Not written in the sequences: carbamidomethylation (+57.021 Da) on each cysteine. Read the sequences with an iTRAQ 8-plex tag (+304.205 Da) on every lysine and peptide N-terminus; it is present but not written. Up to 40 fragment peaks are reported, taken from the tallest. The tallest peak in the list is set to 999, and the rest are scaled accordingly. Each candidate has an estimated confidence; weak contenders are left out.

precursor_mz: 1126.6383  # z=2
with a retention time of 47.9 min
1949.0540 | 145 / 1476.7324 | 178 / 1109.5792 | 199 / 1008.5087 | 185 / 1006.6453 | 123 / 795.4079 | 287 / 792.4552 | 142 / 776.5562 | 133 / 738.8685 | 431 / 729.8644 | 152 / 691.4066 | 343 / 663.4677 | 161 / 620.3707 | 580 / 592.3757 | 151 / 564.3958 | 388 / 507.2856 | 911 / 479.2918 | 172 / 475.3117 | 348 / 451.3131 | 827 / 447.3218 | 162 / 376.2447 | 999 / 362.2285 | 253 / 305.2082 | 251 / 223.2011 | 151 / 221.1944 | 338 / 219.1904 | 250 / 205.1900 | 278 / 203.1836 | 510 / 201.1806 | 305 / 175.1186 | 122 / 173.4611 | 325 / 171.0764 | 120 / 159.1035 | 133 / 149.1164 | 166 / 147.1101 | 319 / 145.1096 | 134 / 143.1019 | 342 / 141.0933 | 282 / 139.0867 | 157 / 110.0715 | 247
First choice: AMIATSETHTELVIK (99%)
Mods: only the fixed ones
Molecular formula: C85[13C]14H170N24[15N]2O30S
Error: -3.9 ppm
Share of listed intensity explained: 55%
Bond coverage: 11 of 14
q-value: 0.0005
Observed mass: 2251.262 Da
Peak identities:
b1 376.2447
b2 507.2856
y1 451.3131
b3 620.3707
b11²⁺ 738.8685
y2 564.3958
b4 691.4066
b12²⁺ 795.4079
imm H 110.0715
b8 1109.5792
b11 1476.7324
a2 479.2918
y3 663.4677
b11-H2O²⁺ 729.8644
a3 592.3757
b5 792.4552
y4 776.5562
y6 1006.6453

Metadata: The analysed material came from Sus scrofa domesticus. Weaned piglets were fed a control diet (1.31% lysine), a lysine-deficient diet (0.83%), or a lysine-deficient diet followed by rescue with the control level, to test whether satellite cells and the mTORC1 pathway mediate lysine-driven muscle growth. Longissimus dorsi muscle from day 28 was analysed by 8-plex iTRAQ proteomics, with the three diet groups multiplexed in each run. Recorded for this sample: run type: fraction series; strain: Duroc x Landrace x Large White crossbred; material: longissimus dorsi skeletal muscle; multiplexed diets: control (1.31% lysine), lysine deficiency (0.83% lysine), lysine rescue, pooled reference; fraction: 14. Digested with trypsin. Fragmentation: HCD; instrument: Orbitrap Fusion.